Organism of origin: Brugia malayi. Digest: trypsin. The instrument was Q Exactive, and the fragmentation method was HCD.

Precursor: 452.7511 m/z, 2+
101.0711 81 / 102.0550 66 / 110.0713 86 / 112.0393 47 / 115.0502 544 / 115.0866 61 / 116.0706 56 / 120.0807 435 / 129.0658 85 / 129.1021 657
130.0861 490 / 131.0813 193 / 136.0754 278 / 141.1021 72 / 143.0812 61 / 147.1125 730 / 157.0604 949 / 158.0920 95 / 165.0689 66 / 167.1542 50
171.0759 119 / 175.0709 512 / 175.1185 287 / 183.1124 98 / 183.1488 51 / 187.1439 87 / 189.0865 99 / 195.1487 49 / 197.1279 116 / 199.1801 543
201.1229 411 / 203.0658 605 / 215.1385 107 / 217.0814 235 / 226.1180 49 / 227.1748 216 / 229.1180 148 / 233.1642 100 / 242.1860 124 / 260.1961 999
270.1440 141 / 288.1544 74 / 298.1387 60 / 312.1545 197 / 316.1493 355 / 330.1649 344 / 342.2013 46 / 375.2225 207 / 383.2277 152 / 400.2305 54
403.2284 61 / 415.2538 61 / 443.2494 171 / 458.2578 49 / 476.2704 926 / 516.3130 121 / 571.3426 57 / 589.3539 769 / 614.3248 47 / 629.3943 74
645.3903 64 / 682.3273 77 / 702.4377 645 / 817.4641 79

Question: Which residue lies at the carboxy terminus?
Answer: K (lysine).

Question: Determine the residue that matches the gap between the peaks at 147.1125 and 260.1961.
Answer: For a gap of 113.0836, the match is leucine or isoleucine (L/I), with residue mass 113.0841.

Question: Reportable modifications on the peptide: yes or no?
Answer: Modifications to report: none.

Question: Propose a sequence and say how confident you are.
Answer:
1. SDLITDLK (99%)

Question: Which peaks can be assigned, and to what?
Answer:
- y1, 147.11
- y2, 260.20
- y3, 375.22
- y4, 476.27
- y5, 589.35
- y6, 702.44
- y7, 817.46
- b2, 203.07
- b3, 316.15
- y1-18, 129.10
- y1-17, 130.09
- y2-18, 242.19
- y4-18, 458.26
- y5-18, 571.34
- y7-18^2+, 400.23
- b3-18, 298.14
- a2, 175.07
- a3, 288.15
- IT-28 internal, 187.14
- TD-28 internal, 189.09
- IT-18 internal, 197.13
- LI-28 internal, 199.18
- DL-28 internal, 201.12
- IT internal, 215.14
- TD internal, 217.08
- LI internal, 227.17
- DL internal, 229.12
- ITD-18 internal, 312.15
- ITD internal, 330.16
- DLI internal, 342.20
- DLIT internal, 443.25

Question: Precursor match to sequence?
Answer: Referenced to the computed m/z of 452.7529, the error is -4.0 ppm.

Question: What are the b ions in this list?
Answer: b2 and b3.

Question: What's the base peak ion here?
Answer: The peak at m/z 260.1961 is the ion y2, which here means the last 2 residues (LK), charge 1+.

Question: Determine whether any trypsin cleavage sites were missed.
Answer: The peptide contains none.